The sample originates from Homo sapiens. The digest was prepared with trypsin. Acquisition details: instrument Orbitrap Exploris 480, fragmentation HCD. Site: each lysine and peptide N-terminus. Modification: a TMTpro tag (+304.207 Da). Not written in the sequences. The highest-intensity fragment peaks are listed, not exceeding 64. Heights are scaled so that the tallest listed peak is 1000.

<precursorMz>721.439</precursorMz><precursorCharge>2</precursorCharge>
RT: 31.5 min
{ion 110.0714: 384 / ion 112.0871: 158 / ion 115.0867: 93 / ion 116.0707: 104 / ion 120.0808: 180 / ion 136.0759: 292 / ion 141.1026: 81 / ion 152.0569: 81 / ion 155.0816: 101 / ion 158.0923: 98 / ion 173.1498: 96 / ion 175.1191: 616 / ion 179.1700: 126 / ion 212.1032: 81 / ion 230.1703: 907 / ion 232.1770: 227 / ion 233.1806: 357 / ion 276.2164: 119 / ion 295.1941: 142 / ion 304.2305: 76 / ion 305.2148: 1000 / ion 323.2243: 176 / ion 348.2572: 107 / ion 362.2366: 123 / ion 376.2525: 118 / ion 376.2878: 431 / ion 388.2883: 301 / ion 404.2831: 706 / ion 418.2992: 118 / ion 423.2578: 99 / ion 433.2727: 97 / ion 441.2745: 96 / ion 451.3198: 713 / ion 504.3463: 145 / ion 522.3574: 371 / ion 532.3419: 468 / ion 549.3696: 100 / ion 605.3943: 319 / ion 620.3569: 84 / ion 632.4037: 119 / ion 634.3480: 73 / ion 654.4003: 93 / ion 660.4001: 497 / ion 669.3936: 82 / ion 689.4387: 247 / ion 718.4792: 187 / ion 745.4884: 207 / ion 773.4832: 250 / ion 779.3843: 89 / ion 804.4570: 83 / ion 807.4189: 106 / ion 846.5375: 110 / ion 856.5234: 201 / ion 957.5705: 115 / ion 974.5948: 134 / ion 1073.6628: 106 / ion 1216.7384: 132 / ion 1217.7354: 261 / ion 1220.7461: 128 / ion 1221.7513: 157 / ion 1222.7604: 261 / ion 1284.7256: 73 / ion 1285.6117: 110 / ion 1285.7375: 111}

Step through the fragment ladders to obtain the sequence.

Converting the precursor at m/z 721.439 (2+) to neutral mass gives 1440.863 Da.

Starting from water plus a proton (19.018), the y series reads from the C-terminus:
y1 451.3198: +432.3020 = K(+304.21)
y2 522.3574: +71.0376 = A
y3 669.3936: +147.0362 = M(+15.99)
Intact peptide (MH+) less the final y ion: 772.48 = an open gap

b ladder, starting at 1.007 for a proton, read from the N-terminus:
b1 404.2831: +403.2758 = V with the terminal +304.21
b2 532.3419: +128.0588 = Q
b3 660.4001: +128.0582 = Q
b4 773.4832: +113.0831 = L/I
Step from the last b ion to MH+ less water: 650.38 = an open gap

Matched peptide: VQQLM(+15.99)AK. Calculated mass: 1440.862 Da. The mass differences alone cannot distinguish L from I.

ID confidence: confident
Fragment annotation: 305.2148 [whole tag], 376.2878 [a1], 404.2831 [b1], 451.3198 [y1], 504.3463 [a2], 522.3574 [y2], 532.3419 [b2], 605.3943 [y3-CH4SO], 632.4037 [a3], 660.4001 [b3], 669.3936 [y3], 689.4387 [precursor-CH4SO^2], 718.4792 [y4-CH4SO], 745.4884 [a4], 773.4832 [b4], 846.5375 [y5-CH4SO], 856.5234 [b5-CH4SO], 974.5948 [y6-CH4SO]